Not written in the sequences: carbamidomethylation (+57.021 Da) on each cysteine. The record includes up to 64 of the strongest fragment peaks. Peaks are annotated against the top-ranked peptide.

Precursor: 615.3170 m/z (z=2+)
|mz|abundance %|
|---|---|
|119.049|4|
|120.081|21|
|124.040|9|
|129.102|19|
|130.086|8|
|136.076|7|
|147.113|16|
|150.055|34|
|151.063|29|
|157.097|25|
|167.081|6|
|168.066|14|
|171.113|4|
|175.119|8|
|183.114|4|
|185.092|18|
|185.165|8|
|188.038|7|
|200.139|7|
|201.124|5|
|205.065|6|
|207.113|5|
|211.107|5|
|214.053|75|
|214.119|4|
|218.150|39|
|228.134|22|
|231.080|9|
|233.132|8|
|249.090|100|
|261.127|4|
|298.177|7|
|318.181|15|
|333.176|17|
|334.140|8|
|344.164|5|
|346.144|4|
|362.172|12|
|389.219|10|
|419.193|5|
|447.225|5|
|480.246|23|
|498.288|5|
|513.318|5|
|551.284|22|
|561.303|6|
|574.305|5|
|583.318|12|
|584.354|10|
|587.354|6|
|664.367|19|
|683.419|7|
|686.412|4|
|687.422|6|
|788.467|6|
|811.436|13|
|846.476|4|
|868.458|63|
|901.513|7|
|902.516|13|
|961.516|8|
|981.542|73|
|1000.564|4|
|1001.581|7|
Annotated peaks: 147.113 y1, 218.150 y2, 333.176 y3, 480.246 y4, 551.284 y5, 664.367 y6, 811.436 y7, 868.458 y8, 981.542 y9, 249.090 b2, 362.172 b3, 419.193 b4, 129.102 y1-H2O, 130.086 y1-NH3, 200.139 y2-H2O, 201.124 y2-NH3, 185.092 b2-CH4SO, 231.080 b2-H2O, 298.177 b3-CH4SO, 344.164 b3-H2O, 583.318 parent-CH4SO++, 171.113 internal-LG, 233.132 internal-M(ox)L-CO, 261.127 internal-M(ox)L, 318.181 internal-LGF, 334.140 internal-AFD, 389.219 internal-GFLA, 447.225 internal-LAFD, 120.081 Imm-F
Sequences that fit:
- TM(ox)LGFLAFDAK (firm, 99%)
Mods: oxidation on M2
Chemical formula: C57H88N12O16S
Calculated mass: 1228.6162 Da
Intensity explained: 60%
Cleavages seen: 9 of 10
Taxon: Burkholderia thailandensis
Observed mass: 1228.619 Da
Order not shown by the fragments: T1-M2

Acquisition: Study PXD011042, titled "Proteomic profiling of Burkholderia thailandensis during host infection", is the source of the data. The study covers Homo sapiens and Burkholderia thailandensis. Recorded for this sample: extract: total lysate (input); fraction: gel band 9. Enzymatic digestion was performed using trypsin. Acquired on Q Exactive.